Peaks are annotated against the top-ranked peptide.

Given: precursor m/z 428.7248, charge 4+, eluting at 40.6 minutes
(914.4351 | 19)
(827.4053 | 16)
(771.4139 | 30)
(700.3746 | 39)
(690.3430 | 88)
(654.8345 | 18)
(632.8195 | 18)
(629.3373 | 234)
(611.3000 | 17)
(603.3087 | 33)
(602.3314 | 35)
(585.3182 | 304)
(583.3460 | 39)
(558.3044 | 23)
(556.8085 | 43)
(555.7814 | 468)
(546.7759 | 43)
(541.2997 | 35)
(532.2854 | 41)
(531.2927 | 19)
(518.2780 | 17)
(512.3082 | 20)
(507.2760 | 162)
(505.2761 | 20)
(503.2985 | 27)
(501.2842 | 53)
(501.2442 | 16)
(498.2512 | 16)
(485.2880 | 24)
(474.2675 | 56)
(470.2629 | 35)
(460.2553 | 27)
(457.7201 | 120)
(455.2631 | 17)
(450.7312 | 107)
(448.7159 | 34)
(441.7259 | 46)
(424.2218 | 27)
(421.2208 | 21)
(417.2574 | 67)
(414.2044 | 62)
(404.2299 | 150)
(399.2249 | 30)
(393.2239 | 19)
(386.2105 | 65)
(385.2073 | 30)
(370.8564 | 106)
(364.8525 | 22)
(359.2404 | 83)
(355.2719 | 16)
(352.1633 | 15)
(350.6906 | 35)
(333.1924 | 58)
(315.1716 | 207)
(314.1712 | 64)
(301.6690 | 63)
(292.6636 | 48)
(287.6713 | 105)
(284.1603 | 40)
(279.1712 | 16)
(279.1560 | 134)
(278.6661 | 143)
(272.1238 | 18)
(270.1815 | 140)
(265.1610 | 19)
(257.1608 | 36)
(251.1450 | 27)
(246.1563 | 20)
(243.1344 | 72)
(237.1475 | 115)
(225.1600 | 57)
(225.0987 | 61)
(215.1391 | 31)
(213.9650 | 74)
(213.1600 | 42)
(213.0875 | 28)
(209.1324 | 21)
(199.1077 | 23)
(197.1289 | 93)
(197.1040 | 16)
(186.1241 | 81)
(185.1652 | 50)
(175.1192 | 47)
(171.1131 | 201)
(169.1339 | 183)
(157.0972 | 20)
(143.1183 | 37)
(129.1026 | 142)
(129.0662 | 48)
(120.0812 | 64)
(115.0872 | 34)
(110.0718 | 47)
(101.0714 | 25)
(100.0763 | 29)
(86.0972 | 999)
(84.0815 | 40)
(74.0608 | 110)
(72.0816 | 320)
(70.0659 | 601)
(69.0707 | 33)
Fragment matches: {"imm P": 70.0659, "imm V": 72.0816, "imm T": 74.0608, "imm K-NH3": 84.0815, "imm L/I": 86.0972, "a2": 101.0714, "imm H": 110.0718, "imm F": 120.0812, "b2": 129.0662, "PV-CO internal": 169.1339, "y1": 175.1192, "GK internal": 186.1241, "SH-CO internal": 197.1040, "PV internal": 197.1289, "PT internal": 199.1077, "SH internal": 225.0987, "y2": 246.1563, "b5²⁺": 251.1450, "b3": 257.1608, "PVS internal": 284.1603, "b6-H2O²⁺": 292.6636, "b6²⁺": 301.6690, "GKF internal": 333.1924, "y3": 359.2404, "y10³⁺": 370.8564, "TPVS internal": 385.2073, "b4": 404.2299, "y7²⁺": 414.2044, "PVSH internal": 421.2208, "p-H2O⁴⁺": 424.2218, "y8-H2O²⁺": 448.7159, "y8²⁺": 457.7201, "y4": 474.2675, "y9-H2O²⁺": 498.2512, "b5": 501.2842, "b11-NH3²⁺": 546.7759, "y10²⁺": 555.7814, "b6": 602.3314, "y5": 603.3087, "b12-NH3²⁺": 611.3000, "y12²⁺": 654.8345, "y6": 690.3430, "y7": 827.4053, "y8": 914.4351}
Leading candidate: AGKFPTPVSHSEDLAR, very high, 99%
Molecular formula: C75H118N22O24 | Neutral mass: 1710.870 Da | Residues the ladder does not order: A1-G2, P7-V8
Likely also present: IGVLEAAPDGGRK, 3+, precursor 428.24. Ions: b2 171.1131, b3 270.1815, y4 417.2574, b5 512.3082, y5 532.2854, b6 583.3460, y6 629.3373, y7 700.3746, y8 771.4139

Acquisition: The sample material stems from Cryptococcus neoformans VNI. Recorded for this sample: strain: clinical isolate 2807 (VNI); material: cytoplasmic protein extract of yeast cells; medium: minimal medium. Proteins were digested with trypsin. The data come from Q Exactive HF.